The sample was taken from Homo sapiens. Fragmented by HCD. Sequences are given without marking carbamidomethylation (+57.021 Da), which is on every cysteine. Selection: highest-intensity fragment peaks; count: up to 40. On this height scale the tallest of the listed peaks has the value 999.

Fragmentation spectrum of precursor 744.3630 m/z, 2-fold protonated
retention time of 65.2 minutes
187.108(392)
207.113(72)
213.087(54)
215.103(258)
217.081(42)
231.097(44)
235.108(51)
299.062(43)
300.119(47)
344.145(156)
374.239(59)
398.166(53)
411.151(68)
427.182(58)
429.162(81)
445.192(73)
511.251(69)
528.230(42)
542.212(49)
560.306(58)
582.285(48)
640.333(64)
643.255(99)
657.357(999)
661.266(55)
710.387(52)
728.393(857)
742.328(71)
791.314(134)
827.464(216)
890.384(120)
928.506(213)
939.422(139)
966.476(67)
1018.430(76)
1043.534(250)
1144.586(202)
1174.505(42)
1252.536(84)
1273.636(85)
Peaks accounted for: a2 at 187.108, internal-ET-H2O at 213.087, b2 at 215.103, internal-TD at 217.081, internal-ET at 231.097, b3 at 344.145, y3 at 374.239, internal-PGEN at 398.166, b4-H2O at 427.182, b4 at 445.192, internal-PGENL at 511.251, b5-H2O at 542.212, y5 at 560.306, y6-NH3 at 640.333, b6-H2O at 643.255, y6 at 657.357, b6 at 661.266, y7-H2O at 710.387, y7 at 728.393, b7-H2O at 742.328, y8 at 827.464, y9 at 928.506, y10 at 1043.534, y11 at 1144.586, y12 at 1273.636
Best match: DVETDTVAPGENLK - very strong, 99%
Modifications: none
Molecular formula: C62H102N16O26
Error: -2.5 ppm
Share of listed intensity explained: 80%
Source protein: Eukaryotic peptide chain release factor GTP-binding subunit ERF3A (GSPT1, P15170)
Residues: 350-363
Organism: Homo sapiens
Neutral mass: 1486.711 Da
Order not fixed by the main ion series: D1-V2, G10-E11, N12-K14